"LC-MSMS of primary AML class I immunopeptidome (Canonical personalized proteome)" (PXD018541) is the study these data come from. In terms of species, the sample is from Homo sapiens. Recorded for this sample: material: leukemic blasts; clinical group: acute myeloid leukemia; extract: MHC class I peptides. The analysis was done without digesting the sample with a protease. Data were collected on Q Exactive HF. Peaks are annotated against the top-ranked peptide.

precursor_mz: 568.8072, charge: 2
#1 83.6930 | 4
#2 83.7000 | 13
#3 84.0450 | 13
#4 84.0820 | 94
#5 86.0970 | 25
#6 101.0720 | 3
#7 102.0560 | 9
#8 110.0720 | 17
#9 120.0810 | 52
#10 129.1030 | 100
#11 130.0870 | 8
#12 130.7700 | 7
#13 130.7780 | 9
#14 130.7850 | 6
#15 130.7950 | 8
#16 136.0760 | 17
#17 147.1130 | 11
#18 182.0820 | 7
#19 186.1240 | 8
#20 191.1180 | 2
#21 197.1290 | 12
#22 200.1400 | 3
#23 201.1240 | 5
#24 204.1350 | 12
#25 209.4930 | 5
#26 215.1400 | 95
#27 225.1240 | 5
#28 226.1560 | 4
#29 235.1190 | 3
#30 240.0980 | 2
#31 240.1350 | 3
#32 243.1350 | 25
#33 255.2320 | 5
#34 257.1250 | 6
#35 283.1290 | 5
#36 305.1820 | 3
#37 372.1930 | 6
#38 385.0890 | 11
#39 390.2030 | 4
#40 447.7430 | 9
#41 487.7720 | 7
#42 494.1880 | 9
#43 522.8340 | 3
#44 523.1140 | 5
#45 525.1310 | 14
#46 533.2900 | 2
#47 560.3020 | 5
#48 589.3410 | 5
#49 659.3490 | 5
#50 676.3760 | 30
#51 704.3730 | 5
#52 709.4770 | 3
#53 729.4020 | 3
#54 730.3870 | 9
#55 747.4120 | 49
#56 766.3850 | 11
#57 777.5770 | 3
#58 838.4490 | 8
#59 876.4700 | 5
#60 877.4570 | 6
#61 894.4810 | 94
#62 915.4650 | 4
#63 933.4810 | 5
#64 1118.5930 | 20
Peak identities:
- y1-H2O, 129.10
- a2, 215.14
- imm(K-NH3), 84.08
- y8, 894.48
- imm(F), 120.08
- y7, 747.41
- y6, 676.38
- b2, 243.14
- imm(L/I), 86.10
- imm(E-H2O), 84.05
- y2, 204.14
- y1, 147.11
- a1, 102.06
- y7-NH3, 730.39
- y8++, 447.74
- y2-H2O, 186.12
- y1-NH3, 130.09
- y8-NH3, 877.46
- b3-H2O, 372.19
- b2-H2O, 225.12
- b8, 933.48
- y6-NH3, 659.35
- y8-H2O, 876.47
- y5, 589.34
- b6, 704.37
- b3, 390.20
- b8-H2O, 915.47
- imm(Q), 101.07
- y3, 305.18
- y7-H2O, 729.40
First choice: EIFASRQTGK
Estimated confidence: confident, 99%
Mods: none; Chemical formula: C49H81N15O16; Backbone bonds with an ion: 8 of 9; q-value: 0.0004; From protein: DDB1- and CUL4-associated factor 1 (DCAF1, Q9Y4B6); Order taken from the database: E1-I2